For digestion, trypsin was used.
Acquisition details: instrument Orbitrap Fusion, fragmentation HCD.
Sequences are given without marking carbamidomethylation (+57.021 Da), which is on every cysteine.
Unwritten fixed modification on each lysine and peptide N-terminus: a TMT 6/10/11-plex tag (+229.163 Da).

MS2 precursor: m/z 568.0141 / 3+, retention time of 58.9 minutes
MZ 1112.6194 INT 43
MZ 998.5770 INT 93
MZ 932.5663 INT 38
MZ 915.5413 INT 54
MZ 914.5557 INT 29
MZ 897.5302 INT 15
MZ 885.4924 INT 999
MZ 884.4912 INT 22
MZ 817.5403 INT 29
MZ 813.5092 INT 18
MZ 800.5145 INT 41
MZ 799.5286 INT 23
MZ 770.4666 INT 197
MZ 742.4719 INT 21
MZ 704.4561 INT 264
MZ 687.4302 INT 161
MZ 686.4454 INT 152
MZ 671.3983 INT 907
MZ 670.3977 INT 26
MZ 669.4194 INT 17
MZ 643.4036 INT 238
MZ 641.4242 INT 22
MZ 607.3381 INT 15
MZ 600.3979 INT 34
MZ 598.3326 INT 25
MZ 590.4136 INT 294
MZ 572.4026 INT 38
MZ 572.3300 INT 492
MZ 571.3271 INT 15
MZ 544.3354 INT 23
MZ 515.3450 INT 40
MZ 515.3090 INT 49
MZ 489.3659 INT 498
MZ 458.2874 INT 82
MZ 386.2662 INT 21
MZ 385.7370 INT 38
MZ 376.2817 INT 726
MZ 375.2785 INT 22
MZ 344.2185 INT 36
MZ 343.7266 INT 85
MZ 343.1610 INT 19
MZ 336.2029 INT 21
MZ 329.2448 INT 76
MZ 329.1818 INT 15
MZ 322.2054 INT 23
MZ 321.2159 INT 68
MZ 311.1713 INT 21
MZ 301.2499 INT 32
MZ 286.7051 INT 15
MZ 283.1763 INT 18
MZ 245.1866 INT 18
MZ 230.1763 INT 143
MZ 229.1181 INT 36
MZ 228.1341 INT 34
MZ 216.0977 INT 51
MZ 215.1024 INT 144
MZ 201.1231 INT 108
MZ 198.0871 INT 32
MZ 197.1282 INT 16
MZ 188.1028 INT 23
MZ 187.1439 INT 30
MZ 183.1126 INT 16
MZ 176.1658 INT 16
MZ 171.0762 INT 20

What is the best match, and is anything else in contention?
1) VEGGVVDLNTLK, 99%

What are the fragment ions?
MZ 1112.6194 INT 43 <b9>
MZ 998.5770 INT 93 <b8>
MZ 932.5663 INT 38 <y6>
MZ 915.5413 INT 54 <y6-17>
MZ 914.5557 INT 29 <y6-18>
MZ 897.5302 INT 15 <?>
MZ 885.4924 INT 999 <b7>
MZ 884.4912 INT 22 <?>
MZ 817.5403 INT 29 <y5>
MZ 813.5092 INT 18 <?>
MZ 800.5145 INT 41 <y5-17>
MZ 799.5286 INT 23 <y5-18>
MZ 770.4666 INT 197 <b6>
MZ 742.4719 INT 21 <a6>
MZ 704.4561 INT 264 <y4>
MZ 687.4302 INT 161 <y4-17>
MZ 686.4454 INT 152 <y4-18>
MZ 671.3983 INT 907 <b5>
MZ 670.3977 INT 26 <?>
MZ 669.4194 INT 17 <?>
MZ 643.4036 INT 238 <a5>
MZ 641.4242 INT 22 <?>
MZ 607.3381 INT 15 <?>
MZ 600.3979 INT 34 <?>
MZ 598.3326 INT 25 <?>
MZ 590.4136 INT 294 <y3>
MZ 572.4026 INT 38 <y3-18>
MZ 572.3300 INT 492 <b4>
MZ 571.3271 INT 15 <?>
MZ 544.3354 INT 23 <a4>
MZ 515.3450 INT 40 <?>
MZ 515.3090 INT 49 <b3>
MZ 489.3659 INT 498 <y2>
MZ 458.2874 INT 82 <b2>
MZ 386.2662 INT 21 <?>
MZ 385.7370 INT 38 <?>
MZ 376.2817 INT 726 <y1>
MZ 375.2785 INT 22 <?>
MZ 344.2185 INT 36 <y4-17^2>
MZ 343.7266 INT 85 <y4-18^2>
MZ 343.1610 INT 19 <?>
MZ 336.2029 INT 21 <?>
MZ 329.2448 INT 76 <b1>
MZ 329.1818 INT 15 <?>
MZ 322.2054 INT 23 <?>
MZ 321.2159 INT 68 <?>
MZ 311.1713 INT 21 <?>
MZ 301.2499 INT 32 <a1>
MZ 286.7051 INT 15 <y3-18^2>
MZ 283.1763 INT 18 <?>
MZ 245.1866 INT 18 <y2^2>
MZ 230.1763 INT 143 <?>
MZ 229.1181 INT 36 <int DL>
MZ 228.1341 INT 34 <int LN>
MZ 216.0977 INT 51 <int NT>
MZ 215.1024 INT 144 <int VD>
MZ 201.1231 INT 108 <int DL-28>
MZ 198.0871 INT 32 <int NT-18>
MZ 197.1282 INT 16 <?>
MZ 188.1028 INT 23 <int NT-28>
MZ 187.1439 INT 30 <?>
MZ 183.1126 INT 16 <?>
MZ 176.1658 INT 16 <?>
MZ 171.0762 INT 20 <?>